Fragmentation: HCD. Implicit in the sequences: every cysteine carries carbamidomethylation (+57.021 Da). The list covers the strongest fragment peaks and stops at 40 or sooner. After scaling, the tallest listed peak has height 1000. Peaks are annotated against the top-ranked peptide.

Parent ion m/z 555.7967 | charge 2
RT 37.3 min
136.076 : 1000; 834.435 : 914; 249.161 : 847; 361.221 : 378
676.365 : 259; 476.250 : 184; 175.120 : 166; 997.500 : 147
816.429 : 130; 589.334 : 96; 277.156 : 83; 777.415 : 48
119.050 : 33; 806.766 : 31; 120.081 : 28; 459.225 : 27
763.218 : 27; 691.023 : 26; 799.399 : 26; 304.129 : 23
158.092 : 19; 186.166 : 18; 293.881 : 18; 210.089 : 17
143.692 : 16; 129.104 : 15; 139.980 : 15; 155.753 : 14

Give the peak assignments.
136.076 is immonium Y; 158.092 is y1-NH3; 175.120 is y1; 249.161 is a2; 277.156 is b2; 361.221 is y3; 459.225 is y4-NH3; 476.250 is y4; 589.334 is y5; 676.365 is y6; 777.415 is y7; 816.429 is y8-H2O; 834.435 is y8; 997.500 is y9

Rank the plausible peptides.
#1 LYGTSIDSVR | 99%